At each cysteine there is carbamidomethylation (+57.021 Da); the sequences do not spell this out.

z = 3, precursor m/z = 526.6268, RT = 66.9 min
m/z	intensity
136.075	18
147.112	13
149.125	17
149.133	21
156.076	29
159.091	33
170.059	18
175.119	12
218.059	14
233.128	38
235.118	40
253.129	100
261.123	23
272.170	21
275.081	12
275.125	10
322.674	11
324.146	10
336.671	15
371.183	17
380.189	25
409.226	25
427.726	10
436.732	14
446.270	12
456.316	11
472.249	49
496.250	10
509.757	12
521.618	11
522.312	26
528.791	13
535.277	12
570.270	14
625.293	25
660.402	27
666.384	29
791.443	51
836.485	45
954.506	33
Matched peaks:
156.076	y1
235.118	y2-H2O
253.129	y2
275.125	b2
336.671	b5^2
371.183	b6-H2O^2
380.189	b6^2
409.226	y4
427.726	b7-H2O^2
436.732	b7^2
472.249	b8^2
522.312	y5
528.791	b9^2
535.277	b4
Proposed peptide: HHFLHSLALLGVPH
Assignment confidence: 99%
Next best: none in contention
Modifications: none
Precursor mass error: -2.6 ppm
Intensity explained: 42%
Bond coverage: 10 of 13
Observed mass: 1576.859 Da

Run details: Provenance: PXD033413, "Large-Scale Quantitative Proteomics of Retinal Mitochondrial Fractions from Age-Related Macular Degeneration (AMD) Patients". Sample species: Homo sapiens. Experimental condition: material: retinal pigment epithelium, organelle-enriched fraction; clinical group: no AMD (Minnesota Grading System stage 1). The sample was digested using trypsin. Instrument of acquisition: Orbitrap Fusion Lumos.